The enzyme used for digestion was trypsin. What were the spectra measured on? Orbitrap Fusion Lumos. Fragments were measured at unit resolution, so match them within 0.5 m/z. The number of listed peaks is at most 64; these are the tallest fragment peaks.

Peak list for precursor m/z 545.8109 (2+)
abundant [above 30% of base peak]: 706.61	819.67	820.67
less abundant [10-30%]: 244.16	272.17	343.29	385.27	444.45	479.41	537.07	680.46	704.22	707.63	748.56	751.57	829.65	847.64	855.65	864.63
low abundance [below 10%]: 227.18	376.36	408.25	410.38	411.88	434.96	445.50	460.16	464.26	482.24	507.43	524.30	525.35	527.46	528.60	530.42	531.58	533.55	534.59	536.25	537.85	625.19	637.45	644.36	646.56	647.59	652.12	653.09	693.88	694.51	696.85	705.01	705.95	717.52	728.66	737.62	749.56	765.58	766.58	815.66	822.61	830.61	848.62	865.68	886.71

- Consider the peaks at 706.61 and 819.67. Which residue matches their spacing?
  Between the peaks lies a gap of 113.06, matching leucine or isoleucine (L/I), for which the residue mass is 113.08.

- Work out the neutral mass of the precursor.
  Using (m/z − 1.00728) × 2, the mass is 1089.607 Da.

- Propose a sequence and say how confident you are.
  DGVLYVTVPK (confident)

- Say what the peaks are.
  244.16: a3 or y2, 343.29: y3, 385.27: b4, 410.38: y7++, 444.45: y4, 445.50: y4 isotope, 460.16: y8++, 530.42: b5-H2O, 537.07: precursor-H2O++, 647.59: b6, 706.61: y6, 707.63: y6 isotope, 748.56: b7, 749.56: b7 isotope, 819.67: y7, 820.67: y7 isotope, 829.65: b8-H2O, 830.61: b8-H2O isotope, 847.64: b8, 848.62: b8 isotope

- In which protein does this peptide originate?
  SHSP domain-containing protein (SELMODRAFT_172034, D8RJR5), residues 142 to 151; number of other genes with the same peptide: 1.

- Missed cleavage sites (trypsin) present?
  None present.

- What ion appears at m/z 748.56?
  The ion b7 gives the peak at m/z 748.56; it corresponds to the first 7 residues (DGVLYVT), charge 1+.